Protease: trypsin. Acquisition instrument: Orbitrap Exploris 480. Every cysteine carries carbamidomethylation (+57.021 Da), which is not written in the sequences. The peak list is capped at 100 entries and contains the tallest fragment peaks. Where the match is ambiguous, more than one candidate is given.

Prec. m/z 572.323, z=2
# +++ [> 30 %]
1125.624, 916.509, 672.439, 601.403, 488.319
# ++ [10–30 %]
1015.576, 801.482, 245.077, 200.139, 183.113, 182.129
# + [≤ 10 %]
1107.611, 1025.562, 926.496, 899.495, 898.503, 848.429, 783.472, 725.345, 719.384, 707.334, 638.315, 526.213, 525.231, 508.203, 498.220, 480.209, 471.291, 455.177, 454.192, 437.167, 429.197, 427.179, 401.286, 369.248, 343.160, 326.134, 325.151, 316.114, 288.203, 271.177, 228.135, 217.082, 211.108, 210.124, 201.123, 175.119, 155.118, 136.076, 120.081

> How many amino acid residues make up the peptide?
Peptide length = 10 residues.

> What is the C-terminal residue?
R (arginine).

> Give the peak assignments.
- 916.51: y8
- 672.44: y6
- 601.40: y5
- 488.32: y4
- 801.48: y7
- 200.14: a2
- 183.11: int(LS-18)
- 245.08: int(DE)
- 1015.58: y9
- 455.18: b4-17
- 175.12: y1
- 326.13: b3-17
- 316.11: int(DEA)
- 210.12: b2-18
- 211.11: b2-17
- 783.47: y7-18
- 325.15: b3-18
- 401.29: y3
- 288.20: y2
- 228.14: b2
- 526.21: b5-17
- 271.18: y2-17
- 454.19: b4-18
- 217.08: int(DE-28)
- 525.23: b5-18
- 898.50: y8-18
- 638.32: b6-18
- 725.35: b7-18
- 471.29: y4-17
- 429.20: int(DEAL)
- 201.12: int(LS)
- 343.16: b3

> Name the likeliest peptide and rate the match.
QVDEALSILR
Estimated confidence: confident, 99%
Alternatives: none

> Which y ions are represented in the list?
y1, y2, y3, y4, y5, y6, y7, y8 and y9.